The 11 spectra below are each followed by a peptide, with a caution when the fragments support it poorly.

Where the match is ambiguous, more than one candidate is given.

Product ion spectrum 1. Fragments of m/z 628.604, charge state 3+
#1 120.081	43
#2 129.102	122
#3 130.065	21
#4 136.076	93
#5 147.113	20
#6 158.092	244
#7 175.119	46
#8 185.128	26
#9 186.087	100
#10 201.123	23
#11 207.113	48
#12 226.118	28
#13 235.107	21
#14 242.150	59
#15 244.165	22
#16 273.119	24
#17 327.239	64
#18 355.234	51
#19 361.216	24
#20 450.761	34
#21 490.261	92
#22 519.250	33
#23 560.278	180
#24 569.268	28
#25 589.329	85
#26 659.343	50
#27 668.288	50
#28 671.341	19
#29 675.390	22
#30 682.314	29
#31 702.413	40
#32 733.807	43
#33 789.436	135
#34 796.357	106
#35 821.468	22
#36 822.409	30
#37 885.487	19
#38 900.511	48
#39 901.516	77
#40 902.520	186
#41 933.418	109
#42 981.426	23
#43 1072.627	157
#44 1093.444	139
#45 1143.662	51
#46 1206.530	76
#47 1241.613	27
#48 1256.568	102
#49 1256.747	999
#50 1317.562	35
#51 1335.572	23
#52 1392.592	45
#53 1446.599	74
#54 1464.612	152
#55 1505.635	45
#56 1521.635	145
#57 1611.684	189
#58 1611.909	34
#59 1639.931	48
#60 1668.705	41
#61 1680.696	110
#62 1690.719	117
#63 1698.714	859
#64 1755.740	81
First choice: [Carbamidomethyl]-GASFEELC[Carbamidomethyl]HNYTQDR (confidence 70%)
Identified fragments:
175.119 y1
519.250 y4
682.314 y5
796.357 y6
933.418 y7
1093.444 y8
1206.530 y9
1335.572 y10
668.288 y10++
1464.612 y11
1611.684 y12
1698.714 y13
186.087 b2
273.119 b3
733.807 b12++
1317.562 y10-H2O
1446.599 y11-H2O
1680.696 y13-H2O
158.092 a2
207.113 internal SF-CO
235.107 internal SF
120.081 Imm-F
136.076 Imm-Y

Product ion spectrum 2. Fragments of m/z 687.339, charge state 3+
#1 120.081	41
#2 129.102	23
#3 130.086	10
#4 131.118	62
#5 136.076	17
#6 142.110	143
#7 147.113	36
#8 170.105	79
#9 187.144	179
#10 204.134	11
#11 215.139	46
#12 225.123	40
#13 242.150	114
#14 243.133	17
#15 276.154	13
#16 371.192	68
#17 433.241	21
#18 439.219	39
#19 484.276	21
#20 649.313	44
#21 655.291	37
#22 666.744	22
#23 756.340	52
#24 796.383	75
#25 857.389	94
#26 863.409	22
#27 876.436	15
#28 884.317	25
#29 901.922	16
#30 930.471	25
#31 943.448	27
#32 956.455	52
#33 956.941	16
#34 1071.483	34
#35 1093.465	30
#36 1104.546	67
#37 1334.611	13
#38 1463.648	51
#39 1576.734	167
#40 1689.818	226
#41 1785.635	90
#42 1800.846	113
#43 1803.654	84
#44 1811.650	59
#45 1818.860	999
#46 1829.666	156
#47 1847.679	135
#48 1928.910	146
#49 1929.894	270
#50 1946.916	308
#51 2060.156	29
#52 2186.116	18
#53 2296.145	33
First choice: IQEIIEQLDVTTSEYEK with a sodium ion in place of a proton (+21.982 Da); the site is not settled (confidence 90%)
Identified fragments:
147.113 y1
276.154 y2
439.219 y3
655.291 y5
756.340 y6
857.389 y7
956.455 y8
1093.465 y9
1334.611 y11
1463.648 y12
1576.734 y13
1689.818 y14
1818.860 y15
1946.916 y16
242.150 b2
371.192 b3
484.276 b4
1104.546 b9
129.102 y1-H2O
130.086 y1-NH3
1800.846 y15-H2O
1928.910 y16-H2O
1929.894 y16-NH3
225.123 b2-NH3
215.139 internal EI-CO
243.133 internal EI
136.076 Imm-Y

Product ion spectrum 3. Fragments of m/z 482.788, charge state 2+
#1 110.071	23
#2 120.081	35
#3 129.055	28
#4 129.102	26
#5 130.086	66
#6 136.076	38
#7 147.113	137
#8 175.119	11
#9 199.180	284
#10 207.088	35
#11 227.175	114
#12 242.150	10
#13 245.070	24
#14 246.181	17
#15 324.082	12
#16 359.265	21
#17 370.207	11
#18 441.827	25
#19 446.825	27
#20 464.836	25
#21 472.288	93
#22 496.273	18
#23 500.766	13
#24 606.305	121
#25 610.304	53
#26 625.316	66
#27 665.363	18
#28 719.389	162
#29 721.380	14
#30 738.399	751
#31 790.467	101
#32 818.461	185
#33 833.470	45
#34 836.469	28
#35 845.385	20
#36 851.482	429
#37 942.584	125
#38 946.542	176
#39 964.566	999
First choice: LLLEDLVK with a sodium ion in place of a proton (+21.982 Da); the site is not settled (confidence 90%)
Identified fragments:
147.113 y1
246.181 y2
359.265 y3
496.273 y4
625.316 y5
738.399 y6
851.482 y7
227.175 b2
606.305 b5
719.389 b6
818.461 b7
129.102 y1-H2O
130.086 y1-NH3
721.380 y6-NH3
833.470 y7-H2O
199.180 a2
790.467 a7
964.566 p

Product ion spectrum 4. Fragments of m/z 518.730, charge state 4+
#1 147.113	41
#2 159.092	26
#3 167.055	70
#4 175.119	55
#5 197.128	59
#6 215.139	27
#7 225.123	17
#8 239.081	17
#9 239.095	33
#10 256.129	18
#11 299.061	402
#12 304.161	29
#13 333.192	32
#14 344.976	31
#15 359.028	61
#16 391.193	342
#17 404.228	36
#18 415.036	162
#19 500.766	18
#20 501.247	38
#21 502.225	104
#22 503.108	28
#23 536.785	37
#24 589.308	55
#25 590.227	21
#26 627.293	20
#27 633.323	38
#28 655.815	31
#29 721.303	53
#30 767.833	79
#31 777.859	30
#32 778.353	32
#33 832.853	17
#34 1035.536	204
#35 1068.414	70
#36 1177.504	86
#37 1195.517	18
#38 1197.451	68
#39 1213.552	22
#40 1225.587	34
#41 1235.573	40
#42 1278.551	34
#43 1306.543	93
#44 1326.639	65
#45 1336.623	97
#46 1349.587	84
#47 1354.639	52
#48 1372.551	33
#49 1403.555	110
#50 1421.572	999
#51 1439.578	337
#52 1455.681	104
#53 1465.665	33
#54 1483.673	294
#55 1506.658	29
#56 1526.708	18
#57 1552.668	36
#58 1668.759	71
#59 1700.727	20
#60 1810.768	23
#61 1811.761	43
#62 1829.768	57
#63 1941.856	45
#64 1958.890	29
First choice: ELESQISELQEDLESER + a calcium ion in place of two protons (+37.947 Da) (site open) (confidence 90%)
Identified fragments:
175.119 y1
304.161 y2
391.193 y3
633.323 y5
1372.551 y11
1700.727 y14
1829.768 y15
1195.517 b10
1439.578 b12
1552.668 b13
502.225 y4-H2O
1811.761 y15-H2O
225.123 b2-H2O
1177.504 b10-H2O
1306.543 b11-H2O
1421.572 b12-H2O
215.139 a2

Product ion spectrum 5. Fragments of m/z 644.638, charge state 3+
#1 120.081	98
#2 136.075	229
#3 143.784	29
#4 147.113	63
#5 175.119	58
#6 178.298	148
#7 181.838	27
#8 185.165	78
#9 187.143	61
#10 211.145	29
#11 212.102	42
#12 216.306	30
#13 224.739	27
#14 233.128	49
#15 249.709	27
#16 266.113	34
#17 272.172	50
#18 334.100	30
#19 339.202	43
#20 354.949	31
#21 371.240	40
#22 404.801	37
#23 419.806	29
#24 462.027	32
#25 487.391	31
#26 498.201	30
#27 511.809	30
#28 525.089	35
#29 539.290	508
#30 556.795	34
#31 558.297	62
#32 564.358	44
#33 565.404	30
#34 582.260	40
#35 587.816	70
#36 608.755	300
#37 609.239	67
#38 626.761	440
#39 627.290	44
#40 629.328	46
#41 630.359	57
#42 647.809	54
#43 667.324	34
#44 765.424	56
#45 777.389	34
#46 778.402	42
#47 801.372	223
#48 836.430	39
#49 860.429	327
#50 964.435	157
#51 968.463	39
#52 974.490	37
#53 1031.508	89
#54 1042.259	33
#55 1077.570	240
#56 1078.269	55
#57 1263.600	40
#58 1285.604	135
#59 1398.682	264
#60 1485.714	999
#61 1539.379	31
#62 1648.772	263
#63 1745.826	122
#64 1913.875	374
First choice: not identified

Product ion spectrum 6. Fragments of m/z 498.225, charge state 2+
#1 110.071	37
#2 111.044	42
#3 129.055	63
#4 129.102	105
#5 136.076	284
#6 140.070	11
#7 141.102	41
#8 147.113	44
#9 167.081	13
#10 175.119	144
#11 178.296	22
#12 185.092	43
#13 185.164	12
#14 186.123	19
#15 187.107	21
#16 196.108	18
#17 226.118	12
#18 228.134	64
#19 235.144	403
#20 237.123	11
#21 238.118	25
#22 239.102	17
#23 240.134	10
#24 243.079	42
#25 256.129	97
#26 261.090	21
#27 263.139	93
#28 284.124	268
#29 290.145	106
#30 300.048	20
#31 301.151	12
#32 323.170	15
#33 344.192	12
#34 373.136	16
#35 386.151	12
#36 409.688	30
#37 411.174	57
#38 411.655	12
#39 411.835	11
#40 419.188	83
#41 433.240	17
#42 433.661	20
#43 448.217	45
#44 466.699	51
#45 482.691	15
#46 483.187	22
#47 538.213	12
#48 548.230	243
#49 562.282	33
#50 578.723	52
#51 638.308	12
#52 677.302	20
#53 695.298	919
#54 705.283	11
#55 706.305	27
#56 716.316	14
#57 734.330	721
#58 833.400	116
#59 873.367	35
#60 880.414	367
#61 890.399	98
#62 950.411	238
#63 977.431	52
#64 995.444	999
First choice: DK[Carbamidomethyl]FEEDR (confidence 50%); alternatively [Carbamidomethyl]-DKFEEDR (confidence 15%); alternatively D[Carbamidomethyl]KFEEDR (confidence 10%)
The peaks do not settle the modification site.
Identified fragments under the best match:
175.119 y1
290.145 y2
419.188 y3
548.230 y4
695.298 y5
880.414 y6
301.151 b2
448.217 b3
706.305 b5
284.124 b2-NH3
995.444 p

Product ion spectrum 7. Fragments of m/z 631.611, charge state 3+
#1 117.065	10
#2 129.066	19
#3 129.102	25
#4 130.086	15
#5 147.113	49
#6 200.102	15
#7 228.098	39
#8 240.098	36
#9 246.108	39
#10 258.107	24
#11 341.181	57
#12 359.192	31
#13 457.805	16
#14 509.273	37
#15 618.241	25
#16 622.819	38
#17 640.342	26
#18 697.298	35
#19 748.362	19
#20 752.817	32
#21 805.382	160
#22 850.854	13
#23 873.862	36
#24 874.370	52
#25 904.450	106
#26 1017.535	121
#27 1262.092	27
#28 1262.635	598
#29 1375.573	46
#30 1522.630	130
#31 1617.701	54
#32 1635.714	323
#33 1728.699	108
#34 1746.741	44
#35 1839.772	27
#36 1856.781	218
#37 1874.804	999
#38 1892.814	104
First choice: EQLEEEEEAKHNLEK with a calcium ion in place of two protons (+37.947 Da) (unlocalised) (confidence 40%)
Identified fragments:
147.113 y1
640.342 y5
697.298 y11++
1522.630 y12
1635.714 y13
258.107 b2
873.862 b14++
129.102 y1-H2O
130.086 y1-NH3
1375.573 y11-H2O
752.817 y12-H2O++
240.098 b2-H2O
618.241 b10-H2O++
1728.699 b14-H2O
1892.814 p
874.370 b14++ 13C

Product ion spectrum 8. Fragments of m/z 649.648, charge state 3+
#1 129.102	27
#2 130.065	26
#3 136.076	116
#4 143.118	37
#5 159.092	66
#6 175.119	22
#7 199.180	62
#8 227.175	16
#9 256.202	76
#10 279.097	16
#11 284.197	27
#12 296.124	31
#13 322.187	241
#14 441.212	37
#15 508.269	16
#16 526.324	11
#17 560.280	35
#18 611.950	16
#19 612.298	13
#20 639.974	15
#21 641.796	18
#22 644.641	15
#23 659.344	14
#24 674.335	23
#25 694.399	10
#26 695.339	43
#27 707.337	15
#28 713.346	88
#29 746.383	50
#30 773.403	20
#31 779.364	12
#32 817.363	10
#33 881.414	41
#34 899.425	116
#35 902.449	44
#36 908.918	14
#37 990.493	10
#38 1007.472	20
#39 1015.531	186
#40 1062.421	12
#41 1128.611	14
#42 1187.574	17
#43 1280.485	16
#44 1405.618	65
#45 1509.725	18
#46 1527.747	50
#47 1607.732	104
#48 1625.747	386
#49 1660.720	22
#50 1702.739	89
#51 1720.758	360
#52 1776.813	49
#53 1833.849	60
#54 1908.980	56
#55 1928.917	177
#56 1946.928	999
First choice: LISVEPRPEQPEPDFR and a calcium ion in place of two protons (+37.947 Da), position not fixed by the fragments (confidence 90%)
Identified fragments:
175.119 y1
322.187 y2
1405.618 y11
817.363 y13++
1720.758 y14
1833.849 y15
611.950 y15+++
227.175 b2
1187.574 b10
707.337 b12++
1625.747 b14
1702.739 y14-H2O
908.918 y15-NH3++
1607.732 b14-H2O
199.180 a2
1946.928 p

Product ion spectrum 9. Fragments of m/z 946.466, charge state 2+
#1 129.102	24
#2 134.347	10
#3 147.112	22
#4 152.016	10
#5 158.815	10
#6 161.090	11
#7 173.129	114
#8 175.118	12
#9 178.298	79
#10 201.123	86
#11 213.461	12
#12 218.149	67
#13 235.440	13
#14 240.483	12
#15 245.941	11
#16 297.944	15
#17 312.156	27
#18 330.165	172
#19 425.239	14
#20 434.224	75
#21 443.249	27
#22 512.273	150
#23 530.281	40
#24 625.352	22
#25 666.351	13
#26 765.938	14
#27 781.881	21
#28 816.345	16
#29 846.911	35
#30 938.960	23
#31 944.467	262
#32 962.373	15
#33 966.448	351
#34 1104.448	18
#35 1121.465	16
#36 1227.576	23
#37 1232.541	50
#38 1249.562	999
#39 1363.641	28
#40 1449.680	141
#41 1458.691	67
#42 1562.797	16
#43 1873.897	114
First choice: TVELSIPADPANLDSEAK + a sodium ion in place of a proton (+21.982 Da) (site open) (confidence 90%)
Identified fragments:
147.112 y1
218.149 y2
434.224 y4
966.448 y9
1249.562 y12
1449.680 y14
781.881 y15++
201.123 b2
330.165 b3
443.249 b4
530.281 b5
129.102 y1-H2O
1232.541 y12-NH3
312.156 b3-H2O
425.239 b4-H2O
512.273 b5-H2O
625.352 b6-H2O
173.129 a2

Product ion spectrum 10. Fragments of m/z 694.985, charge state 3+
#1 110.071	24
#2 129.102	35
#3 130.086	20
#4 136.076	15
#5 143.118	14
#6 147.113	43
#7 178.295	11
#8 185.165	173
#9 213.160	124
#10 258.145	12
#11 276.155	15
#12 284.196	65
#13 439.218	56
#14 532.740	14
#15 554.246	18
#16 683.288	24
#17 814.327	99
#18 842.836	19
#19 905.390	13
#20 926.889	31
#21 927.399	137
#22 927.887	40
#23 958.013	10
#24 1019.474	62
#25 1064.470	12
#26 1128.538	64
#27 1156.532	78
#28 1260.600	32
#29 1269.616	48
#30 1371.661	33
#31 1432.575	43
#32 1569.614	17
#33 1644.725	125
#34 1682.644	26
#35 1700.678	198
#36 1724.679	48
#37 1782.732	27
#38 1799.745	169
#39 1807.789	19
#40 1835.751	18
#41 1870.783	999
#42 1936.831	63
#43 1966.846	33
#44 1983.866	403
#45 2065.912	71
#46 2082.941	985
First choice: VLAVNQENEHLMEDYEK + a sodium ion in place of a proton (+21.982 Da) (site open) (confidence 90%)
Identified fragments:
147.113 y1
276.155 y2
439.218 y3
554.246 y4
683.288 y5
814.327 y6
1064.470 y8
532.740 y8++
1700.678 y13
1799.745 y14
1870.783 y15
1983.866 y16
213.160 b2
284.196 b3
1019.474 b9
1156.532 b10
1269.616 b11
1644.725 b14
1807.789 b15
1936.831 b16
129.102 y1-H2O
130.086 y1-NH3
258.145 y2-H2O
1569.614 y12-NH3
1782.732 y14-NH3
926.889 y15-H2O++
1966.846 y16-NH3
185.165 a2
1128.538 a10
2082.941 p
110.071 Imm-H
136.076 Imm-Y

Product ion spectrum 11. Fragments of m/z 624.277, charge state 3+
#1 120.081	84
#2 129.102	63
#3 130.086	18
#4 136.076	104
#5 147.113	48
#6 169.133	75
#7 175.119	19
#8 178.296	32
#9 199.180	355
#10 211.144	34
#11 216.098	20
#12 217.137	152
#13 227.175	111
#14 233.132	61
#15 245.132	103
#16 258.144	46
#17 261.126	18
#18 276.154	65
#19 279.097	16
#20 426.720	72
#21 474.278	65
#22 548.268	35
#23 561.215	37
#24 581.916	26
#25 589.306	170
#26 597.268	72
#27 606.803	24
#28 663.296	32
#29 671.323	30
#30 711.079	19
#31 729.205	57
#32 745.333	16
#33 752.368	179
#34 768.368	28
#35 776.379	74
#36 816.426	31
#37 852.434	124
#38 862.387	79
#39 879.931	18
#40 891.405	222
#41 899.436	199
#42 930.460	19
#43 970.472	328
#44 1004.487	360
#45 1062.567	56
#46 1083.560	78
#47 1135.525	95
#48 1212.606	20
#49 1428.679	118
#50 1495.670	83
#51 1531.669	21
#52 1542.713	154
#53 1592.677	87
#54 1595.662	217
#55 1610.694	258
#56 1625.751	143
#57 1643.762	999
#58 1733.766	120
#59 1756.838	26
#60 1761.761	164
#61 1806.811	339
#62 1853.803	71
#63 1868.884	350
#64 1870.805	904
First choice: M[Oxidation]LDAEDIVNTARPDEK, carrying a calcium ion in place of two protons (+37.947 Da) at an undetermined site (confidence 40%)
Identified fragments:
147.113 y1
276.154 y2
816.426 y7
930.460 y8
1495.670 y13
1610.694 y14
862.387 y15++
261.126 b2
729.205 b6
1595.662 b14
129.102 y1-H2O
130.086 y1-NH3
258.144 y2-H2O
1592.677 y14-H2O
1531.669 b14-CH4SO
233.132 a2
1870.805 p

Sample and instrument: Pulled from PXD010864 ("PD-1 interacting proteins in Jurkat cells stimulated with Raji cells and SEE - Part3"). Sample from Homo sapiens. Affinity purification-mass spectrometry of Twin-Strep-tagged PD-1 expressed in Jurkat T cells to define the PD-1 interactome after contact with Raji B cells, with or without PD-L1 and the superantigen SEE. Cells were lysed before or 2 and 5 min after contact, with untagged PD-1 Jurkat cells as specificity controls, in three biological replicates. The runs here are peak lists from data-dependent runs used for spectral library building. The protease used was trypsin. Spectra from Orbitrap Fusion Lumos. Note that fragments of known charge are reported as if singly charged.